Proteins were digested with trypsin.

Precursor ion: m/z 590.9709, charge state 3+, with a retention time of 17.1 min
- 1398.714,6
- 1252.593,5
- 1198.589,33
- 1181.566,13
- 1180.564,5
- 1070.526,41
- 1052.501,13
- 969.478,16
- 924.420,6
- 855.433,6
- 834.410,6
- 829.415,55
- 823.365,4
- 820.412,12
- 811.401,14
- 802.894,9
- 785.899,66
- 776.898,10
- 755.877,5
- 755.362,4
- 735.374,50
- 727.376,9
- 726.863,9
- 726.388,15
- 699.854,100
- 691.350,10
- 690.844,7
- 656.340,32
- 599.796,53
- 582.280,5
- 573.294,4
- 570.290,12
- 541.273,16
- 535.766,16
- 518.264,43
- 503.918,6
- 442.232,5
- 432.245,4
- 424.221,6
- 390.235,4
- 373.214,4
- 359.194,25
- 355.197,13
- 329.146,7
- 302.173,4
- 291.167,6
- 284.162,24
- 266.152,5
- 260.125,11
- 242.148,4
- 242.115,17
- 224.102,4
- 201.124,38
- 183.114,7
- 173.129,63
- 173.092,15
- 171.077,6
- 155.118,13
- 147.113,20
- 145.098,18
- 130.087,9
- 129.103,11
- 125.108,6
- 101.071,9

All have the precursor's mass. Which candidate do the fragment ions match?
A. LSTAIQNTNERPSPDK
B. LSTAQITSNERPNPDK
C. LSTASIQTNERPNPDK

LSTASIQTNERPNPDK, choice C.

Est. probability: 0.99
Fragment annotation: 101.071 = imm(Q); 129.103 = y(1)-H2O; 130.087 = y(1)-NH3; 145.098 = int TA-CO; 147.113 = y(1); 173.092 = int TA; 173.129 = a(2); 183.114 = b(2)-H2O; 201.124 = b(2); 242.115 = int STA-H2O; 260.125 = int STA; 284.162 = b(3)-H2O; 302.173 = b(3); 355.197 = b(4)-H2O; 359.194 = y(3); 373.214 = b(4); 442.232 = b(5)-H2O; 535.766 = y(9)++; 570.290 = y(5); 599.796 = y(10)++; 656.340 = y(11)++; 690.844 = y(12)-H2O++; 691.350 = y(12)-H2O++ isotope; 699.854 = y(12)++; 726.388 = y(6); 726.863 = y(13)-NH3++; 735.374 = y(13)++; 776.898 = y(14)-H2O++; 785.899 = y(14)++; 820.412 = y(15)-H2O++; 829.415 = y(15)++; 855.433 = y(7); 969.478 = y(8); 1070.526 = y(9); 1181.566 = y(10)-NH3; 1198.589 = y(10); 1398.714 = y(12)